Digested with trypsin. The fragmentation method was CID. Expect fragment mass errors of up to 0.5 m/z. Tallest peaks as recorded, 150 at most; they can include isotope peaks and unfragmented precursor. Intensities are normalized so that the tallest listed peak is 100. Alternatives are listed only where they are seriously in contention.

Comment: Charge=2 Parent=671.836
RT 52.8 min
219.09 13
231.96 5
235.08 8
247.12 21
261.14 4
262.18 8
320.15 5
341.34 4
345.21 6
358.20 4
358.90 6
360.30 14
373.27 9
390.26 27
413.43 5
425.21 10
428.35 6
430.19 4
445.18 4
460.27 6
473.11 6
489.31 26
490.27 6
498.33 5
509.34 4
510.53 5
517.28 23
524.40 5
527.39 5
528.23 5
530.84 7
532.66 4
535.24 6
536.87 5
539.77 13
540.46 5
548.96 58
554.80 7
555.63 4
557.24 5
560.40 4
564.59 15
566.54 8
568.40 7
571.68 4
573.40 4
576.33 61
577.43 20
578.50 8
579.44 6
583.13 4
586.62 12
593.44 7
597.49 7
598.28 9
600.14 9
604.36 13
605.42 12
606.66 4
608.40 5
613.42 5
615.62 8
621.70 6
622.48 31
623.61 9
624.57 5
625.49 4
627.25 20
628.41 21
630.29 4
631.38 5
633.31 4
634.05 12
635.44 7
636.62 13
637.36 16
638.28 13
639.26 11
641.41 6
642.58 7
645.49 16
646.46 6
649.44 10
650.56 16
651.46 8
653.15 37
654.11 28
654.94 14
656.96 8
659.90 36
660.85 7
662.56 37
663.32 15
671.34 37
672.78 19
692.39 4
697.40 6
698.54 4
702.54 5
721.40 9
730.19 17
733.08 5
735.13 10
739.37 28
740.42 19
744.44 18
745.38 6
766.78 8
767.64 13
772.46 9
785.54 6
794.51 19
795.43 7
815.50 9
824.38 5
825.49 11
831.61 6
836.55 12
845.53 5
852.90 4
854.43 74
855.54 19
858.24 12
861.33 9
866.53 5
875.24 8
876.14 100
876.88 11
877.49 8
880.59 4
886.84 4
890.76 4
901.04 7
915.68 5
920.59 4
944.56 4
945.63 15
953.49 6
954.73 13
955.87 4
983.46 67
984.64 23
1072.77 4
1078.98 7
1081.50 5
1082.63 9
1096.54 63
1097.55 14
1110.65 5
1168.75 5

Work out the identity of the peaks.
219.09 [a2], 247.12 [b2], 262.18 [y2], 360.30 [b3], 390.26 [y3], 489.31 [y4 or b4], 548.96 [y9 2+], 576.33 [y5], 577.43 [y5 M+1], 604.36 [b5], 622.48 [y10 2+], 662.56 [precursor-H2O 2+], 721.40 [y6-H2O], 739.37 [y6], 854.43 [y7], 855.54 [y7 M+1], 953.49 [b8], 983.46 [y8], 984.64 [y8 M+1], 1081.50 [b9], 1096.54 [y9], 1097.55 [y9 M+1]

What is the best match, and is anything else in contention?
1) VFLEDYSVQSR, probability 99%

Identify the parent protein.
Ech hydrogenase subunit E (SAMN02745229_01573, A0A1M5YLT3, Butyrivibrio fibrisolvens), residues 186 to 196.

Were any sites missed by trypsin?
No.

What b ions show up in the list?
b2, b3, b5, b8 and b9.